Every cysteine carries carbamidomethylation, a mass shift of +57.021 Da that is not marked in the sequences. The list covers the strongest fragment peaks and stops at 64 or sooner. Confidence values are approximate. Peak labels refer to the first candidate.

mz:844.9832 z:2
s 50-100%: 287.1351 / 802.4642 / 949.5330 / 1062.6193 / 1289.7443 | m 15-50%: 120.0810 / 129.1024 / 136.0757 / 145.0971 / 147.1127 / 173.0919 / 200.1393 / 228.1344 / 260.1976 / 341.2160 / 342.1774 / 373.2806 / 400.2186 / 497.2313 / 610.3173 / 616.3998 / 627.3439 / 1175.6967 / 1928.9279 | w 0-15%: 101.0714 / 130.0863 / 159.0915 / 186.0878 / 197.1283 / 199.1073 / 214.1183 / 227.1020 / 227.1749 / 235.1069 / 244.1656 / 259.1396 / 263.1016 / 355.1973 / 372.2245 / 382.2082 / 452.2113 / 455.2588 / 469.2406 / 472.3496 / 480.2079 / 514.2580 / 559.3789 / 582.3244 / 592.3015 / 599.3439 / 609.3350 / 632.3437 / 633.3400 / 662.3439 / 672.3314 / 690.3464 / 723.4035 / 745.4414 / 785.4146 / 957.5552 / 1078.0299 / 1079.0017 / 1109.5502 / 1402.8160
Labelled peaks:
147.1127: y(1)
260.1976: y(2)
373.2806: y(3)
472.3496: y(4)
559.3789: y(5)
616.3998: y(6)
745.4414: y(7)
802.4642: y(8)
949.5330: y(9)
1062.6193: y(10)
1175.6967: y(11)
1289.7443: y(12)
1402.8160: y(13)
173.0919: b(2)
287.1351: b(3)
400.2186: b(4)
514.2580: b(5)
627.3439: b(6)
129.1024: y(1)-H2O
130.0863: y(1)-NH3
382.2082: b(4)-H2O
497.2313: b(5)-NH3
609.3350: b(6)-H2O
610.3173: b(6)-NH3
723.4035: b(7)-NH3
145.0971: a(2)
259.1396: a(3)
372.2245: a(4)
186.0878: internal-AN
200.1393: internal-NI-CO
227.1749: internal-LL
228.1344: internal-NI
341.2160: internal-INL
342.1774: internal-NIN
455.2588: internal-NINL
120.0810: imm(F)
Peptide: TANINLLFGEGSVILK
How sure: 99%
Also possible: nothing close
Mods: none
Matched intensity: 76%
Cleavages seen: 14 of 15
Source protein: Lysosome-associated membrane glycoprotein 1 (cd68, A0ACD6B5I3)
Residues whose order the peaks leave open: T1-A2

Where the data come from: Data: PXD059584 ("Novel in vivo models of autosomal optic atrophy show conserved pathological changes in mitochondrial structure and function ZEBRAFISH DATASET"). Sampled organism(s): Danio rerio. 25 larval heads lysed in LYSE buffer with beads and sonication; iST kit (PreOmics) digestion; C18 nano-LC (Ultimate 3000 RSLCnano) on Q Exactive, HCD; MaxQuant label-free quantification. Digestion was done with trypsin. Acquired on Q Exactive. Processing: isotope clusters collapsed and converted to charge 1; other peaks left as measured.